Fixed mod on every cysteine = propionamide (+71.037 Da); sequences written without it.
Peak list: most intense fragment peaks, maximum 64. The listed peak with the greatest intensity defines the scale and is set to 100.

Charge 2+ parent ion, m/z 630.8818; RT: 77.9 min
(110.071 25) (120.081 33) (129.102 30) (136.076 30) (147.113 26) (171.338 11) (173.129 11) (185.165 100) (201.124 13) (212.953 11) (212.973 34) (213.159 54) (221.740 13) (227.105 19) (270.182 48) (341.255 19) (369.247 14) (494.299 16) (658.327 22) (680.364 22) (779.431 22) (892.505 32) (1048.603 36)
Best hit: VIGVLVADFSLK (99%)
Modified residues: none
Calculated mass: 1259.7489 Da
Share of listed intensity explained: 74%
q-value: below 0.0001
Stretches of unproven order: V1-I2, A7-D8, F9-L11
Annotated peaks:
m/z 120.08: immonium F
m/z 129.10: y1-H2O
m/z 147.11: y1
m/z 173.13: internal-SL-CO
m/z 185.17: a2
m/z 201.12: internal-SL
m/z 213.16: b2
m/z 270.18: b3
m/z 341.26: a4
m/z 369.25: b4
m/z 494.30: y4
m/z 680.36: y6
m/z 779.43: y7
m/z 892.51: y8
m/z 1048.60: y10

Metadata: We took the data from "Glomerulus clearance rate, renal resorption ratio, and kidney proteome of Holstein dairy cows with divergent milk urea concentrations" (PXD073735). The specimen is from Bos taurus. The sample: strain: German Holstein; material: kidney cortex and medulla; medium: total mixed ration, 15% crude protein. Proteins were subjected to digestion with trypsin. What were the spectra measured on? Q Exactive HF.